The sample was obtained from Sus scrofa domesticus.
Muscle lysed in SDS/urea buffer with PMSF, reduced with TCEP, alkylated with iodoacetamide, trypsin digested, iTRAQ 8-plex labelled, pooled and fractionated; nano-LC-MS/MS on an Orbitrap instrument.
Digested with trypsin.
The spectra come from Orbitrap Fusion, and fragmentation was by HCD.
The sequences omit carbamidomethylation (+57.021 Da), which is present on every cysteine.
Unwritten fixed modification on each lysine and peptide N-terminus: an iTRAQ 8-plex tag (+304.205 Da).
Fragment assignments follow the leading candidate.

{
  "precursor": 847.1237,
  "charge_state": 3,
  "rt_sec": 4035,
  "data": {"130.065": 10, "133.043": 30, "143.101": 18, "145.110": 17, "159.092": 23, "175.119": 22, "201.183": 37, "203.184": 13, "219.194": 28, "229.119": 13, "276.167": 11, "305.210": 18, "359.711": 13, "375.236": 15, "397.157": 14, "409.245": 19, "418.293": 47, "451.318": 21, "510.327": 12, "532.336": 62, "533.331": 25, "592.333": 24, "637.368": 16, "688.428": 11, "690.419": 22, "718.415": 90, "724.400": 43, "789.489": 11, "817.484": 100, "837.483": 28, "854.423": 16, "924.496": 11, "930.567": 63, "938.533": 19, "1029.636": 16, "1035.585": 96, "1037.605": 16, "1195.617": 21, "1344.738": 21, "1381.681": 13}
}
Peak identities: {"133.043": "C(cam) immonium", "159.092": "W immonium", "175.119": "y1", "229.119": "int. VE", "276.167": "y2", "375.236": "y3", "418.293": "b1", "532.336": "b2", "637.368": "y5", "690.419": "a3", "718.415": "b3", "724.400": "y6", "789.489": "a4", "817.484": "b4", "837.483": "y7", "930.567": "b5", "938.533": "y8", "1029.636": "b6", "1035.585": "y9", "1195.617": "y10", "1344.738": "b9", "1381.681": "y12"}
Match: LNWVIVEGECPTLSYVVTR, almost certain
Modifications: only the fixed ones
Calculated monoisotopic mass: 2538.3459 Da
Error: +1.3 ppm
Share of listed intensity explained: 71%
Cleavages seen: 16 of 18
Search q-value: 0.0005
Precursor neutral mass: 2538.349 Da
Order not shown by the fragments: G8-E9, Y15-V16